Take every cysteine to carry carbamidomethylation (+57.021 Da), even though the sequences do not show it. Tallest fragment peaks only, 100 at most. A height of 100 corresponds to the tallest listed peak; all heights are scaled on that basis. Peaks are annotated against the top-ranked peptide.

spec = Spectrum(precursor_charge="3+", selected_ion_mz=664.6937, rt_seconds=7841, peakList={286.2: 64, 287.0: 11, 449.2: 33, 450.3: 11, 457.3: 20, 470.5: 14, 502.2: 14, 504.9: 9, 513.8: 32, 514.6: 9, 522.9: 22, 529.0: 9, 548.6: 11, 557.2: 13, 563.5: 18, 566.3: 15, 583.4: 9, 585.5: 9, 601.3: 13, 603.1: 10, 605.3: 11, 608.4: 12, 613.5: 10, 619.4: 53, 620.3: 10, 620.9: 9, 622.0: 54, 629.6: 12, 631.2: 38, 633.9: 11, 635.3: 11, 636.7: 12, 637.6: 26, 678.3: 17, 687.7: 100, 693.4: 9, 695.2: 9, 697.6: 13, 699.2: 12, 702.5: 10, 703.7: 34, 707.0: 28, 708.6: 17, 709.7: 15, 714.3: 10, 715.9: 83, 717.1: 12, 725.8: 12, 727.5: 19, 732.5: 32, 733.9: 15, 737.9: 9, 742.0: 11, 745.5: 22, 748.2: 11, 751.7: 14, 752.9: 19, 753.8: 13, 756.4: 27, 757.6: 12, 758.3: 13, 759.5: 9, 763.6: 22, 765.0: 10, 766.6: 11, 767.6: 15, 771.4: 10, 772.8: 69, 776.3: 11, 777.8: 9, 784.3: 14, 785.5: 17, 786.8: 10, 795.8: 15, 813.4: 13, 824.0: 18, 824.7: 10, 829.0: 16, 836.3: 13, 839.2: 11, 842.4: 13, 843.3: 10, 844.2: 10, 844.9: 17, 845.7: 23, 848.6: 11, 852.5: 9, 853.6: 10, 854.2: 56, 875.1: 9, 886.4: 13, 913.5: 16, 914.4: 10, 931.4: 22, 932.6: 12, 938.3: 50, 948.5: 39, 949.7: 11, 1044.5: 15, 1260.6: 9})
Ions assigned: 286.2 -> y3, 449.2 -> y4, 619.4 -> y6, 732.5 -> y7, 948.5 -> y9, 752.9 -> y14 2+, 601.3 -> b6, 931.4 -> b9, 1044.5 -> b10, 522.9 -> b10 2+, 566.3 -> b11 2+, 1260.6 -> b12, 631.2 -> b12 2+, 687.7 -> b13 2+, 715.9 -> b14 2+, 772.8 -> b15 2+, 854.2 -> b16 2+, 938.3 -> b18 2+, 913.5 -> b9-H2O, 513.8 -> b10-H2O 2+, 622.0 -> b12-H2O 2+, 450.3 -> y4 13C, 620.3 -> y6 13C, 914.4 -> b9-H2O 13C, 932.6 -> b9 13C
Likeliest peptide: DATTVLSRSISELGIYPAV
Conf.: secure
Could also be: none
Mods: none | Elemental formula: C88H146N22O30 | Mass error: +0.9 ppm | Share of listed intensity explained: 47% | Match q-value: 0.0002 | Protein: ATP synthase subunit beta, mitochondrial (atp2, P22068) | Location: 376-394 | Precursor neutral mass: 1991.059 Da

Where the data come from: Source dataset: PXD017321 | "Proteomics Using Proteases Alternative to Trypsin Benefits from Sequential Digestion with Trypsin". The sample comes from Schizosaccharomyces pombe OY26. Sample details: strain: oy26; material: whole cell lysate; extract: in-gel digest with AspN. Proteolysis was carried out with Asp-N. Tandem mass spectra were obtained on LTQ Orbitrap Elite by means of CID fragmentation. Fragment m/z values are accurate only to about 0.5.